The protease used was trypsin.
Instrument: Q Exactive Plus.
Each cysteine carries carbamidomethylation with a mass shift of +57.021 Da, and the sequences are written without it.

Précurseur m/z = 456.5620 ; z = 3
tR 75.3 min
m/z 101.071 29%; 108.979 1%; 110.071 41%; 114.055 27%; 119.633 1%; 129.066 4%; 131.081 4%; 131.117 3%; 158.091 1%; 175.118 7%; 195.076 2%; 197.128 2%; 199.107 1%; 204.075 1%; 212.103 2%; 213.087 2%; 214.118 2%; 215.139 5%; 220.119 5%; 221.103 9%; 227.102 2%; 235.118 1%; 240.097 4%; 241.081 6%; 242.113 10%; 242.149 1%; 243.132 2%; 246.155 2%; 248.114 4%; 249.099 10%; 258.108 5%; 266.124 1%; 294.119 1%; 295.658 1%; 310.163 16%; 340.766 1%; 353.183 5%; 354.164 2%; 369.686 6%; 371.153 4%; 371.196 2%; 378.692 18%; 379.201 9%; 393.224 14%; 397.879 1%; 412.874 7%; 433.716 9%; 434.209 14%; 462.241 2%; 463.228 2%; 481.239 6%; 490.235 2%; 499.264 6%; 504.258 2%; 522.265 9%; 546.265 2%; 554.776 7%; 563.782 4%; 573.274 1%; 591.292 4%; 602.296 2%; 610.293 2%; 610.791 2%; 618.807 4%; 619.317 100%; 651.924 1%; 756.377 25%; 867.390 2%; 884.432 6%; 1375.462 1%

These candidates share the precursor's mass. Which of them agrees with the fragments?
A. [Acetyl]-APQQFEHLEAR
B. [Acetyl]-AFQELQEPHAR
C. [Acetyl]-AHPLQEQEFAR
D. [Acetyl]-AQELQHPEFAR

Answer: D

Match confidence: firm, 99%
Peak identities: 101.071 imm(Q), 110.071 imm(H), 114.055 b(1), 158.091 y(1)-NH3, 175.118 y(1), 199.107 internal PE-CO, 214.118 a(2), 215.139 internal EL-CO, 227.102 internal PE, 235.118 internal HP, 240.097 internal QE-H2O, 242.113 b(2), 242.149 internal LQ, 243.132 internal EL, 246.155 y(2), 258.108 internal QE, 266.124 internal QH, 310.163 y(5)++, 369.686 y(6)-H2O++, 371.153 b(3), 378.692 y(6)++, 393.224 y(3), 433.716 y(7)-H2O++, 434.209 y(7)-NH3++, 499.264 y(8)++, 504.258 y(4)-H2O, 522.265 y(4), 554.776 y(9)-H2O++, 563.782 y(9)++, 602.296 y(5)-NH3, 618.807 y(10)-H2O++, 619.317 y(5), 756.377 y(6), 884.432 y(7)